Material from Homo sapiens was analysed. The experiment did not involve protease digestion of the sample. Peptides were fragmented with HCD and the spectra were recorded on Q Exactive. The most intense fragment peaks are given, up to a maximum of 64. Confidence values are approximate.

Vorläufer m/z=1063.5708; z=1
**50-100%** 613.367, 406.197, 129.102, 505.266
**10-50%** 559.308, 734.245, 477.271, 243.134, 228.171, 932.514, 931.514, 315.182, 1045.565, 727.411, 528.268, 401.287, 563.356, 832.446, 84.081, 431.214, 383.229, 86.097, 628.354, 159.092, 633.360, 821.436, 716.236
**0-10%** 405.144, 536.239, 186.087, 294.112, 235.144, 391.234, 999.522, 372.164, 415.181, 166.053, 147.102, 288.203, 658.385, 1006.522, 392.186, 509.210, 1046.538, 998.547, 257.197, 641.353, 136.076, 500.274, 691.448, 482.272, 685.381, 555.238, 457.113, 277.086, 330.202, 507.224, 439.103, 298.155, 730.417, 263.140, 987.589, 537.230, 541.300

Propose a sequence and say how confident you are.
{"IEYVKPSDL": "99%"}

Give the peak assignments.
y4 431.214, y5 559.308, y7 821.436, b2 243.134, b3 406.197, b4 505.266, b5 633.360, b6 730.417, y5-H2O 541.300, y6-NH3 641.353, a4 477.271, p-H2O 1045.565, p-NH3 1046.538, int(YVK) 391.234, immonium K-NH3 84.081, immonium L/I 86.097, immonium Y 136.076

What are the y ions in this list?
y4, y5 and y7.

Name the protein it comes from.
CDK5 and ABL1 enzyme substrate 2 (CABLES2, Q9BTV7), residues 332 to 340.

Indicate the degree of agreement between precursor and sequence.
Computed m/z 1063.5670, giving +3.6 ppm error.

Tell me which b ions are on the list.
b2, b3, b4, b5 and b6.